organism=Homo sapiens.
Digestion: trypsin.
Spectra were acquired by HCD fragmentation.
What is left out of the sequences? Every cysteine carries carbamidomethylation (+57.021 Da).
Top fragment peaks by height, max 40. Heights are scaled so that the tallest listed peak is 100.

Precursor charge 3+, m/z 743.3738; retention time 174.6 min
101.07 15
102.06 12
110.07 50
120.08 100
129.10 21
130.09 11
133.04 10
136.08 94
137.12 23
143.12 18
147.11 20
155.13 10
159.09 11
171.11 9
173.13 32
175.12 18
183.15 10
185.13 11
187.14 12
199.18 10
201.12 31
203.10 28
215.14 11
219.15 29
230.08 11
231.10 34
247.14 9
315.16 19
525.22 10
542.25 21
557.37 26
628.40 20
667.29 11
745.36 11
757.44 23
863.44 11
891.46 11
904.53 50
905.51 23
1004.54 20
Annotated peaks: 147.11 y1; 557.37 y5; 628.40 y6; 757.44 y7; 904.53 y8; 247.14 b2; 667.29 b5; 129.10 y1-H2O; 130.09 y1-NH3; 219.15 a2; 102.06 immonium E; 120.08 immonium F; 133.04 immonium C(cam)
Sequence: FVCM[Oxidation]LVTEDNVFEAPTIVK (very likely)
PTMs: oxidation on M4
Explained intensity: 38%
Protein match: CD166 antigen (ALCAM, Q13740)
Organism: Homo sapiens
Precursor neutral mass: 2227.100 Da